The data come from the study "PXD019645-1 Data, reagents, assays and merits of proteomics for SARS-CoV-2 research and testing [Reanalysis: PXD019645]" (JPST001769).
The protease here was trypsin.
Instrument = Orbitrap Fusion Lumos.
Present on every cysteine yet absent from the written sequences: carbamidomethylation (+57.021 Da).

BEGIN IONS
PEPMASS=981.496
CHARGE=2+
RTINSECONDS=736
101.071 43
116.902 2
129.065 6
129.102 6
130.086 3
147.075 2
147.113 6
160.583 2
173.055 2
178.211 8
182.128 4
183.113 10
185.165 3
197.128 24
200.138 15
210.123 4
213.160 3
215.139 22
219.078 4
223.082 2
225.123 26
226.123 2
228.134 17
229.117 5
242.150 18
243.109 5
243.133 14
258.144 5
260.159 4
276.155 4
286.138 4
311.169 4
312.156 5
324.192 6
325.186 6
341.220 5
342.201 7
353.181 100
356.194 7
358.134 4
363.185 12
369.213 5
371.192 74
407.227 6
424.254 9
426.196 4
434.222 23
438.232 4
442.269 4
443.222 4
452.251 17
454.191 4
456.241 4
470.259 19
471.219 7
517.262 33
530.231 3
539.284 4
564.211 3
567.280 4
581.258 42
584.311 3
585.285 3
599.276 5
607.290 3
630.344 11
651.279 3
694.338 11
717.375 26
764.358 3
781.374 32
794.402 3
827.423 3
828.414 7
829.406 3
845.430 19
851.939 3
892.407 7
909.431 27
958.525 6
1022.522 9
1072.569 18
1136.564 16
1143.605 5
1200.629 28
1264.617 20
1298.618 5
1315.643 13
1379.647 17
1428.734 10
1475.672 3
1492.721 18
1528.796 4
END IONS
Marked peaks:
101.071 imm. Q
129.065 int GA
129.102 y1-H2O
130.086 y1-NH3
147.113 y1
173.055 int DG
185.165 int VL-CO
200.138 int QV-CO
213.160 int VL
215.139 a2
219.078 int M[+15.9949]A
225.123 b2-H2O
228.134 int QV
229.117 int LD
242.150 int LQ
243.109 int GAN
243.133 b2
258.144 y2-H2O
276.155 y2
286.138 int LDG
341.220 int LQV
353.181 b3-H2O
356.194 int NIQ
358.134 int DGAN
363.185 y3
371.192 b3
434.222 y4
443.222 int NIQS
452.251 b4-H2O
456.241 int QVLD
470.259 b4
517.262 y5-CH4SO
581.258 y5
630.344 y6-CH4SO
694.338 y6
717.375 y7-CH4SO
764.358 y7-NH3
781.374 y7
845.430 y8-CH4SO
892.407 y8-NH3
909.431 y8
1022.522 y9
1136.564 y10
1143.605 y11-CH4SO
1264.617 y12
1315.643 y13-CH4SO
1379.647 y13
1428.734 y14-CH4SO
1492.721 y14
ID: ELQVLDGANIQSIM[+15.9949]ASEK - near certain
PTMs: oxidation on M14
Formula: C82H140N22O31S
Theoretical neutral mass: 1960.9776 Da
Matched intensity: 76%
Bonds covered: 15 of 17
Observed mass: 1960.977 Da
Order not fixed by the main ion series: E1-L2, G7-A8